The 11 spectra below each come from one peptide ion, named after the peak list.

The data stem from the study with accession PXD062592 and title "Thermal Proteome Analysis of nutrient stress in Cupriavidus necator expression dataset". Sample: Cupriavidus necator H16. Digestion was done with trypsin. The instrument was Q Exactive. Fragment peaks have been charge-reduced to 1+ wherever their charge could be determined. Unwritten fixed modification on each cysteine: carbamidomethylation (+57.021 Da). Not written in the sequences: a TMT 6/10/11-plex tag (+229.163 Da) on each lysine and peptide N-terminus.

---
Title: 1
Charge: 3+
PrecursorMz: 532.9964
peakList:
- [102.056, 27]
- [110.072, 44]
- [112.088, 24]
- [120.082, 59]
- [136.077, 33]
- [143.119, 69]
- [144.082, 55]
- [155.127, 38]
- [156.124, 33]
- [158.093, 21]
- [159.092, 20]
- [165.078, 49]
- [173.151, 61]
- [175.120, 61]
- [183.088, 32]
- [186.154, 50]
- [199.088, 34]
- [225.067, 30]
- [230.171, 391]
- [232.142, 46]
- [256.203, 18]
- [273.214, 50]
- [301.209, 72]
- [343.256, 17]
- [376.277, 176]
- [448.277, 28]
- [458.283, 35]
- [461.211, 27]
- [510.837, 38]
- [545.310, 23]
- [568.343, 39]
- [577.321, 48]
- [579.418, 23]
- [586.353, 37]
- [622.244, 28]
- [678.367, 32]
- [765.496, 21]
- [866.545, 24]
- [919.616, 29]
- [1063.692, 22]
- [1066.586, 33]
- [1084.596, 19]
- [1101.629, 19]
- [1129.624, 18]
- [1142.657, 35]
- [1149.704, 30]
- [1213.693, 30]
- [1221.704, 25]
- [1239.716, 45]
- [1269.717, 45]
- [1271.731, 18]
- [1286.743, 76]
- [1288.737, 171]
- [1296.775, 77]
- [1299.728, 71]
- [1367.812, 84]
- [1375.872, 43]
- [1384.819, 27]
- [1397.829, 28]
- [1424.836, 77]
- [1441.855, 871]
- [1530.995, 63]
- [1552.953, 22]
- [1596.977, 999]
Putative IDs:
  AFETWKK (90%)
Marked peaks: 102.056: immonium E; 120.082: immonium F; 159.092: immonium W; 230.171: cleaved tag; 273.214: a1+; 301.209: b1+; 376.277: y1+; 448.277: b2+; 510.837: y4++; 577.321: b3+; 678.367: b4+; 919.616: y3+; 1149.704: y5+; 1221.704: b6+; 1296.775: y6+; 1596.977: p+

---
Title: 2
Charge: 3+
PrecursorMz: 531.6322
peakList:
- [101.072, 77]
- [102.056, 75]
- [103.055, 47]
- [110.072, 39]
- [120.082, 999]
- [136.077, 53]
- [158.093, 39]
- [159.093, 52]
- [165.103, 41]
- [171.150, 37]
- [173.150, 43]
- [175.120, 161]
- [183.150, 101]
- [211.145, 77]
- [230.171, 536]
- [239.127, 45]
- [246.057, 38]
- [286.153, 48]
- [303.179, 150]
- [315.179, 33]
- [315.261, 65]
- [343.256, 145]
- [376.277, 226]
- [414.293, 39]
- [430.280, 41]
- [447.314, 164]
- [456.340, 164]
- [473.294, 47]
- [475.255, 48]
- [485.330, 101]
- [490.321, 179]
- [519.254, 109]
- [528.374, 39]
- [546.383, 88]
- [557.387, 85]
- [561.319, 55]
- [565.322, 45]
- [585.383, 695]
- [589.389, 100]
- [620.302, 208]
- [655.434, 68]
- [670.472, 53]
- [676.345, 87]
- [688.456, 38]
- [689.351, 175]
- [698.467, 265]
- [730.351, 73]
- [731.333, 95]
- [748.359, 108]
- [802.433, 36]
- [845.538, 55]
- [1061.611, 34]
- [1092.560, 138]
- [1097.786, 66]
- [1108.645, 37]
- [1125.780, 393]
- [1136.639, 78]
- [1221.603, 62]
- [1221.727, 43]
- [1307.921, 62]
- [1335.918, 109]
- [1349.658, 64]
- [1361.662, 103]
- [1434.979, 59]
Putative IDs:
  ILEIFQTSEQR (99%)
Marked peaks: 101.072: immonium Q; 102.056: immonium E; 120.082: immonium F; 158.093: y1-NH3+; 175.120: y1+; 230.171: cleaved tag; 286.153: y2-NH3+; 303.179: y2+; 315.261: a1+; 343.256: b1+; 456.340: b2+; 519.254: y4+; 557.387: a3+; 585.383: b3+; 620.302: y5+; 670.472: a4+; 698.467: b4+; 730.351: y6-H2O+; 731.333: y6-NH3+; 748.359: y6+; 845.538: b5+

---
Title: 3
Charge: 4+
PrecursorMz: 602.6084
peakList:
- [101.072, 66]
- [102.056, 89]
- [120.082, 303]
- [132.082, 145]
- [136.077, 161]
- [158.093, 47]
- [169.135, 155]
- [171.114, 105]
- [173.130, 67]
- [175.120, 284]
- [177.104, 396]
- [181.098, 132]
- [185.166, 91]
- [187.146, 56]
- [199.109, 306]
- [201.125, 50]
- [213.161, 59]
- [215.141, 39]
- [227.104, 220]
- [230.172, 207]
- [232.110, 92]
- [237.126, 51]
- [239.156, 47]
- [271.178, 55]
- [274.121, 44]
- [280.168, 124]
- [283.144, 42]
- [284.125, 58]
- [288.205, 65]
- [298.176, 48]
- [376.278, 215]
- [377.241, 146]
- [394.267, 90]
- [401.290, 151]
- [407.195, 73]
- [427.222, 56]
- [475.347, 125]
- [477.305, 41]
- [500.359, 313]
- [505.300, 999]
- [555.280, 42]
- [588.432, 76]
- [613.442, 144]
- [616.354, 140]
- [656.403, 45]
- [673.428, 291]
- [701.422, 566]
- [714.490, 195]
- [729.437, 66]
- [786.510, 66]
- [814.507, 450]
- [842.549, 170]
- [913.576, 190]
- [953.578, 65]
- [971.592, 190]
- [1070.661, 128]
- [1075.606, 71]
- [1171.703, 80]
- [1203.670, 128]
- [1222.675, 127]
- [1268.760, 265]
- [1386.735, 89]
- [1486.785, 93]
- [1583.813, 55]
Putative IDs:
  FQPVLVPEPTVEQTIVILR (99%)
Marked peaks: 101.072: immonium Q; 102.056: immonium E; 120.082: immonium F; 158.093: y1-NH3+; 171.114: internal PT-CO; 173.130: internal TV-CO; 175.120: y1+; 181.098: internal PT-H2O; 185.166: internal VL-CO; 187.146: internal TI-CO; 199.109: internal PT; 201.125: internal TV; 213.161: internal VL; 215.141: internal TI; 227.104: internal PE; 230.172: cleaved tag; 271.178: y2-NH3+; 280.168: internal PTV-H2O; 288.205: y2+; 298.176: internal PTV; 377.241: b1+; 401.290: y3+; 427.222: internal EPTV; 477.305: a2+; 500.359: y4+; 505.300: b2+; 555.280: internal PTVEQ; 613.442: y5+; 673.428: a4+; 701.422: b4+; 714.490: y6+; 786.510: a5+; 814.507: b5+; 842.549: y7+; 913.576: b6+; 953.578: y8-H2O+; 971.592: y8+; 1070.661: y9+; 1171.703: y10+; 1268.760: y11+

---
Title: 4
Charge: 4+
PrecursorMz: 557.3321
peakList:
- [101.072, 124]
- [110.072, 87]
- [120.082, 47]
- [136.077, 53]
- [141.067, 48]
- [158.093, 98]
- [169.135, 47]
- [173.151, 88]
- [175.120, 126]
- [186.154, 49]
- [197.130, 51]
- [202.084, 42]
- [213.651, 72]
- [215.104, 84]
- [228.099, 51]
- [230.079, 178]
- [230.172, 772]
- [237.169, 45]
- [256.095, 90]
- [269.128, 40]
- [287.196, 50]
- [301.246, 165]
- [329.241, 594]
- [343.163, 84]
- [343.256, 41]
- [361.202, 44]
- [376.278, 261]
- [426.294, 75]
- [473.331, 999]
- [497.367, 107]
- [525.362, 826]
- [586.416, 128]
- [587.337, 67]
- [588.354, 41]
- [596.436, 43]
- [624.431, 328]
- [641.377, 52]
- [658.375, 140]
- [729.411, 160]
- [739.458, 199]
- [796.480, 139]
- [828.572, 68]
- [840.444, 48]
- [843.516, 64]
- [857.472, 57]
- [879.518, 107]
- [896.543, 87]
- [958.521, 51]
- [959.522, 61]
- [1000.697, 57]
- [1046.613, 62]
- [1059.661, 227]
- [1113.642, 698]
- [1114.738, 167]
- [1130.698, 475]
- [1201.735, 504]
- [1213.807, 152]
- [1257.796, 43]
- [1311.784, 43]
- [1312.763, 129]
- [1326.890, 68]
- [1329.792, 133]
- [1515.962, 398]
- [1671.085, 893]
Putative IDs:
  VPVVDGTQAANKDPK (99%)
Marked peaks: 101.072: immonium Q; 169.135: internal PV-CO; 197.130: internal PV; 215.104: internal VD; 230.172: cleaved tag; 237.169: y2++; 301.246: a1+; 329.241: b1+; 376.278: y1+; 426.294: b2+; 473.331: y2+; 497.367: a3+; 525.362: b3+; 587.337: internal NKD; 588.354: y3+; 596.436: a4+; 624.431: b4+; 658.375: internal ANKD; 739.458: b5+; 796.480: b6+; 879.518: b7-H2O+; 1059.661: y5+; 1130.698: y6+; 1201.735: y7+; 1311.784: y8-H2O+; 1312.763: y8-NH3+; 1329.792: y8+

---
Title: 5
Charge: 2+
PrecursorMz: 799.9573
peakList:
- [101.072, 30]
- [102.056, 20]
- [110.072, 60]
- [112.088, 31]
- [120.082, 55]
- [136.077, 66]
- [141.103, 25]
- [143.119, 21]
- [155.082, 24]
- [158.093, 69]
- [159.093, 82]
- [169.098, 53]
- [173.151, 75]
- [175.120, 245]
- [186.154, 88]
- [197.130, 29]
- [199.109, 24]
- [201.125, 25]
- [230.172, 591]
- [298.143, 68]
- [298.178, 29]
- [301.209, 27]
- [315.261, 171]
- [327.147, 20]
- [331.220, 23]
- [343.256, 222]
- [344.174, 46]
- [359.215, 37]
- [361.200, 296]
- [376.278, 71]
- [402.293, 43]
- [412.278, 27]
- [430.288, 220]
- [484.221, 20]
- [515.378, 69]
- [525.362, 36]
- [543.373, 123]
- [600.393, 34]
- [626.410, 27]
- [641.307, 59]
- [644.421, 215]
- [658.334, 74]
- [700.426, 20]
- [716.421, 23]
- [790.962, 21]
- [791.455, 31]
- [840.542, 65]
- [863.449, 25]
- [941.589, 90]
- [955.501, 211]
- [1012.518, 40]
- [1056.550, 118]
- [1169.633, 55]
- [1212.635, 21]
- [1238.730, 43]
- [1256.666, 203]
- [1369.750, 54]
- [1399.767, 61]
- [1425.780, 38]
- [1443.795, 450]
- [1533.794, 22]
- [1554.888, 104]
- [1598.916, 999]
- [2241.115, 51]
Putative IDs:
  LSITPVTPAEWR (99%)
Marked peaks: 102.056: immonium E; 112.088: immonium R-NH3; 141.103: internal PA-CO; 158.093: y1-NH3+; 159.093: immonium W; 169.098: internal PA; 175.120: y1+; 197.130: internal PV; 199.109: internal TP; 201.125: internal SI; 230.172: cleaved tag; 298.143: internal PAE; 298.178: internal TPV; 315.261: a1+; 343.256: b1+; 344.174: y2-NH3+; 361.200: y2+; 402.293: a2+; 412.278: b2-H2O+; 430.288: b2+; 484.221: internal PAEW; 515.378: a3+; 525.362: b3-H2O+; 543.373: b3+; 626.410: b4-H2O+; 641.307: y5-NH3+; 644.421: b4+; 658.334: y5+; 790.962: p-H2O++; 791.455: p-NH3++; 840.542: b6+; 941.589: b7+; 955.501: y8+; 1056.550: y9+; 1169.633: y10+; 1238.730: b10+; 1256.666: y11+; 1598.916: p+

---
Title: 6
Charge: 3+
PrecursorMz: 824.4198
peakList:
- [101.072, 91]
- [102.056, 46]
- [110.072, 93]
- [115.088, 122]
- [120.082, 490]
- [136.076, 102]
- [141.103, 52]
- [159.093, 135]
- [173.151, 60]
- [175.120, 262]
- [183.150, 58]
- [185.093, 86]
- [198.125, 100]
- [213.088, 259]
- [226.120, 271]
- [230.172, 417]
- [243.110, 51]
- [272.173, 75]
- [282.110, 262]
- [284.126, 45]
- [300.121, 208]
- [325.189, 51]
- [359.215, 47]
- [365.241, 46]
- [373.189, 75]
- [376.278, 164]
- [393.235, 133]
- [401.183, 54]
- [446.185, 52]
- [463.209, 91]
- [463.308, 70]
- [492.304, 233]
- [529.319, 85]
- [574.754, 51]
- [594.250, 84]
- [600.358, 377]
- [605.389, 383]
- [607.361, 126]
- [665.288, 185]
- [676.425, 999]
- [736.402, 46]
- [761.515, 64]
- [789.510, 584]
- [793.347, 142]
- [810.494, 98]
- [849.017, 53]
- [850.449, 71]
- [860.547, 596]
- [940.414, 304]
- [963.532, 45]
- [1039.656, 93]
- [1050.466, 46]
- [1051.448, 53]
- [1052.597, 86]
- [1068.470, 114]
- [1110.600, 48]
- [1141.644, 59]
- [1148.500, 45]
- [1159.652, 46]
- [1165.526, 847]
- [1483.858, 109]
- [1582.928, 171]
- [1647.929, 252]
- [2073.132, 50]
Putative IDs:
  YVLAIAPDSFPQFQAMCQR (99%)
Marked peaks: 101.072: immonium Q; 120.082: immonium F; 136.076: immonium Y; 175.120: y1+; 185.093: internal PD-CO; 198.125: internal PQ-CO; 213.088: internal PD; 226.120: internal PQ; 230.172: cleaved tag; 282.110: internal PDS-H2O; 284.126: internal APD; 300.121: internal PDS; 365.241: a1+; 373.189: internal FPQ; 393.235: b1+; 446.185: y3-NH3+; 463.209: y3+; 492.304: b2+; 574.754: y9-NH3++; 594.250: y4+; 605.389: b3+; 665.288: y5+; 676.425: b4+; 761.515: a5+; 789.510: b5+; 793.347: y6+; 860.547: b6+; 940.414: y7+; 1051.448: y8-NH3+; 1068.470: y8+; 1141.644: b9-H2O+; 1148.500: y9-NH3+; 1159.652: b9+; 1165.526: y9+

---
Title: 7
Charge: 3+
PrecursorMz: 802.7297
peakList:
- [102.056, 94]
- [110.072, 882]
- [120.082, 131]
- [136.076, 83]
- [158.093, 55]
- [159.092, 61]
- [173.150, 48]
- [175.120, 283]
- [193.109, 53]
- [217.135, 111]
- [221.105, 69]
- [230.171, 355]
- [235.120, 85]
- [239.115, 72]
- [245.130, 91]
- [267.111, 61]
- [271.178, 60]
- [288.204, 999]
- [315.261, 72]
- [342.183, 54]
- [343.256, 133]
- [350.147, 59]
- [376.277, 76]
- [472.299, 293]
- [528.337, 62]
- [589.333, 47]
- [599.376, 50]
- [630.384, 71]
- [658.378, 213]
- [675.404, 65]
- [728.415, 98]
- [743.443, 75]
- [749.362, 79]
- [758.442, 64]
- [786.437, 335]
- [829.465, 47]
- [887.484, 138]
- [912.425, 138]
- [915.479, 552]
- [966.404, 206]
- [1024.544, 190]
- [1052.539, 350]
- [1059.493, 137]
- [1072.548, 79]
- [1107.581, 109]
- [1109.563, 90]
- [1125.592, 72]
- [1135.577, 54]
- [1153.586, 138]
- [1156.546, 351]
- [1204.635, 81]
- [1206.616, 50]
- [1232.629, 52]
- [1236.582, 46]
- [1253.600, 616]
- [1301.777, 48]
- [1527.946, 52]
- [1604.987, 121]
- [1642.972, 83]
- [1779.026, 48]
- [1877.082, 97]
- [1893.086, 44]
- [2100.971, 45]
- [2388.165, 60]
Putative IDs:
  LEWQEHTPPFYCSVDLR (99%)
Marked peaks: 102.056: immonium E; 110.072: immonium H; 120.082: immonium F; 136.076: immonium Y; 158.093: y1-NH3+; 159.092: immonium W; 175.120: y1+; 217.135: internal PF-CO; 221.105: internal HT-H2O; 230.171: cleaved tag; 239.115: internal HT; 245.130: internal PF; 267.111: internal EH; 271.178: y2-NH3+; 288.204: y2+; 315.261: a1+; 342.183: internal PPF; 343.256: b1+; 472.299: b2+; 589.333: y5+; 630.384: a3+; 658.378: b3+; 749.362: y6+; 758.442: a4+; 786.437: b4+; 887.484: a5+; 912.425: y7+; 915.479: b5+; 1024.544: a6+; 1052.539: b6+; 1059.493: y8+; 1125.592: a7+; 1135.577: b7-H2O+; 1153.586: b7+; 1156.546: y9+; 1232.629: b8-H2O+; 1236.582: y10-NH3+; 1253.600: y10+; 2100.971: b15-H2O+

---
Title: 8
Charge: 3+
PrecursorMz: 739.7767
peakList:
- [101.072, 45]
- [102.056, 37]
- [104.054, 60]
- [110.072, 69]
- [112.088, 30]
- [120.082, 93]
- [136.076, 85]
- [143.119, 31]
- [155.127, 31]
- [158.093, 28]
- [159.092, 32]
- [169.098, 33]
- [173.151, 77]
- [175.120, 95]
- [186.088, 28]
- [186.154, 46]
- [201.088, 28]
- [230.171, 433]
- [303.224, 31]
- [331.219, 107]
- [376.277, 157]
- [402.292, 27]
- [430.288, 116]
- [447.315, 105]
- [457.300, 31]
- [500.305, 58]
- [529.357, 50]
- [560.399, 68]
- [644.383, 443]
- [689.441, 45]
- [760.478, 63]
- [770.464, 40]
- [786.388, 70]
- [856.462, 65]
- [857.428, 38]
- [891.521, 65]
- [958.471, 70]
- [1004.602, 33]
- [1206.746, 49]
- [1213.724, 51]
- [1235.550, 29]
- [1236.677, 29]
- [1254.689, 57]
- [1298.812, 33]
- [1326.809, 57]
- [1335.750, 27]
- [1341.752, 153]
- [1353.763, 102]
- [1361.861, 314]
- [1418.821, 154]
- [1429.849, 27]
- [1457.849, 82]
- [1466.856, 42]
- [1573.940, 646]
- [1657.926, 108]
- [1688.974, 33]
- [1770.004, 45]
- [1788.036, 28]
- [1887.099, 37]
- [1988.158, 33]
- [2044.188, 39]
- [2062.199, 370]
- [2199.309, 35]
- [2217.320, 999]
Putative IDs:
  TVVDPDKLMAEIAK (99%)
Marked peaks: 102.056: immonium E; 104.054: immonium M; 201.088: internal AE; 230.171: cleaved tag; 303.224: a1+; 331.219: b1+; 376.277: y1+; 402.292: a2+; 430.288: b2+; 447.315: y2+; 529.357: b3+; 560.399: y3+; 644.383: b4+; 689.441: y4+; 760.478: y5+; 856.462: b6+; 891.521: y6+; 1004.602: y7+; 1213.724: b7+; 1298.812: a8+; 1326.809: b8+; 1361.861: y8+; 1429.849: a9+; 1457.849: b9+; 1573.940: y10+; 1657.926: b11+; 1688.974: y11+; 1788.036: y12+; 1887.099: y13+; 2217.320: p+

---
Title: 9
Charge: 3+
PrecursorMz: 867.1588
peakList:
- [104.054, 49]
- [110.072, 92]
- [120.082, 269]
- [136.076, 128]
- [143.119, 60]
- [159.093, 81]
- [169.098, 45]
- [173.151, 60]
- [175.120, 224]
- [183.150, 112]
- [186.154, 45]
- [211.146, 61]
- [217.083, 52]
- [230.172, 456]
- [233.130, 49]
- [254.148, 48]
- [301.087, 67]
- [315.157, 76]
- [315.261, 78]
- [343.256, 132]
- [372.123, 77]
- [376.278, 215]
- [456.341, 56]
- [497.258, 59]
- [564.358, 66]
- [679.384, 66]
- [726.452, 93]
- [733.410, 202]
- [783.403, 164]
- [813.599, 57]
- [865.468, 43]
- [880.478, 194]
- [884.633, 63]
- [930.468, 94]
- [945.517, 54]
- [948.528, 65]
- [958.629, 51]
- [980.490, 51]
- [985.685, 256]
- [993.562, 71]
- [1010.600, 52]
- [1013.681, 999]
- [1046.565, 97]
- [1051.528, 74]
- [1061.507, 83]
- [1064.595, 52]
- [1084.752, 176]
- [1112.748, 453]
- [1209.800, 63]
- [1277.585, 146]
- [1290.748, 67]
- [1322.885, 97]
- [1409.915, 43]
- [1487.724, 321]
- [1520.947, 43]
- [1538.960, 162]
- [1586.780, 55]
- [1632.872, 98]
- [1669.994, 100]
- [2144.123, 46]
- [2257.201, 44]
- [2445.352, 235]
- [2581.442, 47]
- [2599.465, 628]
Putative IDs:
  IIKAEVPLSEMFGYSTSLR (99%)
Marked peaks: 104.054: immonium M; 120.082: immonium F; 136.076: immonium Y; 175.120: y1+; 183.150: internal PL-CO; 211.146: internal PL; 217.083: internal SE; 230.172: cleaved tag; 315.261: a1+; 343.256: b1+; 456.341: b2+; 783.403: y7+; 813.599: b3+; 884.633: b4+; 930.468: y8+; 985.685: a5+; 1013.681: b5+; 1061.507: y9+; 1084.752: a6+; 1112.748: b6+; 1209.800: b7+; 1277.585: y11+; 1322.885: b8+; 1409.915: b9+; 1487.724: y13+; 1520.947: b10-H2O+; 1538.960: b10+; 1586.780: y14+; 1669.994: b11+; 2144.123: y17+; 2257.201: y18+; 2599.465: p+

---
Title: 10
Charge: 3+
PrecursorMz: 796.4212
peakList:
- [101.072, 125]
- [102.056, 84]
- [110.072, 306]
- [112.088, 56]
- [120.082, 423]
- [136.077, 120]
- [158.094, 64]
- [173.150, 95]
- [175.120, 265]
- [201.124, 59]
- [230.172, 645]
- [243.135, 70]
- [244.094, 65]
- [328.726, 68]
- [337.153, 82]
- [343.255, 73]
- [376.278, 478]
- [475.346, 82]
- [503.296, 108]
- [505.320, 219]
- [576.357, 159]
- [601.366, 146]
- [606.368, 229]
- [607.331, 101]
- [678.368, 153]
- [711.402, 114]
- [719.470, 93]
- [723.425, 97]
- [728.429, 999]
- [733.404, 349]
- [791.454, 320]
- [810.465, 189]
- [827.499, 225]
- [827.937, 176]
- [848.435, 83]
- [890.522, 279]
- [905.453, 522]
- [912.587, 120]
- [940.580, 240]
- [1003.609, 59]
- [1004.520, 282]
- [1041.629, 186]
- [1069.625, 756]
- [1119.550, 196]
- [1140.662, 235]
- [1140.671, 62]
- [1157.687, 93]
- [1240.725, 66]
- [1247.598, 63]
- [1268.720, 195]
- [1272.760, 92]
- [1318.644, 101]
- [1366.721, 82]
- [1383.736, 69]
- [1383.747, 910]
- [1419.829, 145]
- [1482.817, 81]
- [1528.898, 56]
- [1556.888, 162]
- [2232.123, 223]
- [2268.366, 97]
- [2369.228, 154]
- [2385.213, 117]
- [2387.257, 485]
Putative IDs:
  LRNDVLEAQDVGDMVTNLR (99%)
Marked peaks: 101.072: immonium Q; 102.056: immonium E; 112.088: immonium R-NH3; 158.094: y1-NH3+; 175.120: y1+; 201.124: internal VT; 230.172: cleaved tag; 243.135: internal LE; 244.094: internal QD; 343.255: b1+; 503.296: y4+; 711.402: b4-NH3+; 728.429: b4+; 733.404: y6+; 810.465: b5-NH3+; 827.499: b5+; 827.937: b13++; 848.435: y7+; 905.453: y8+; 912.587: a6+; 940.580: b6+; 1004.520: y9+; 1041.629: a7+; 1069.625: b7+; 1119.550: y10+; 1140.662: b8+; 1240.725: a9+; 1247.598: y11+; 1268.720: b9+; 1318.644: y12+; 1366.721: b10-NH3+; 1383.747: b10+; 1482.817: b11+; 2387.257: p+

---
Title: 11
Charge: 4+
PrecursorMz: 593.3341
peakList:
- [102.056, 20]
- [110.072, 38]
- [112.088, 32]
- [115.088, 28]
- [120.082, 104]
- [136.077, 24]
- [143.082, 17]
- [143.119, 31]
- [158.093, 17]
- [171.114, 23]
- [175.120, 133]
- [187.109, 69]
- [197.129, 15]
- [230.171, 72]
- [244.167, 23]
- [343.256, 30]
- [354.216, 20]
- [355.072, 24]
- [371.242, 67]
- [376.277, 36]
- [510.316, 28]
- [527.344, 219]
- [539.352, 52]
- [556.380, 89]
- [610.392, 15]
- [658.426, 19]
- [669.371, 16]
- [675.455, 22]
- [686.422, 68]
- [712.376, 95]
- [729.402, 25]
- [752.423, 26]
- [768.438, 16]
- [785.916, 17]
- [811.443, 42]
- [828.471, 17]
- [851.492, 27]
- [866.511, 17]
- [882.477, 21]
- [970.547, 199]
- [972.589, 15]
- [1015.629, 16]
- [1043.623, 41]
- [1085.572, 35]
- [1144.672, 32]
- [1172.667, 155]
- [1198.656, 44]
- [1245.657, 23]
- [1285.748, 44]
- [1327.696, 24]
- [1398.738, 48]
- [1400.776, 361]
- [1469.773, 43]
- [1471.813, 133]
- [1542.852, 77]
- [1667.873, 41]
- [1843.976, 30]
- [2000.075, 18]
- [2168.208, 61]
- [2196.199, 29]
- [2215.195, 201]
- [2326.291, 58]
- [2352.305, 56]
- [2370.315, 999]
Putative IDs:
  LGRFPTAAELDAAVSDRPVR (99%)
Marked peaks: 102.056: immonium E; 112.088: immonium R-NH3; 115.088: internal AA-CO; 120.082: immonium F; 143.082: internal AA; 143.119: internal AV-CO; 158.093: y1-NH3+; 171.114: internal AV; 175.120: y1+; 187.109: internal VS; 197.129: internal PV; 230.171: cleaved tag; 343.256: b1+; 354.216: y3-NH3+; 371.242: y3+; 510.316: y4-NH3+; 527.344: y4+; 539.352: b3-NH3+; 556.380: b3+; 686.422: b4-NH3+; 712.376: y6-NH3+; 729.402: y6+; 785.916: y15++; 811.443: y7-NH3+; 828.471: y7+; 882.477: y8-NH3+; 970.547: y9+; 972.589: b7+; 1015.629: a8+; 1043.623: b8+; 1085.572: y10+; 1144.672: a9+; 1172.667: b9+; 1198.656: y11+; 1285.748: b10+; 1327.696: y12+; 1398.738: y13+; 1400.776: b11+; 1469.773: y14+; 1471.813: b12+; 1542.852: b13+; 1667.873: y16+; 1843.976: b16+; 2000.075: b17+; 2168.208: a19+; 2196.199: b19+; 2370.315: p+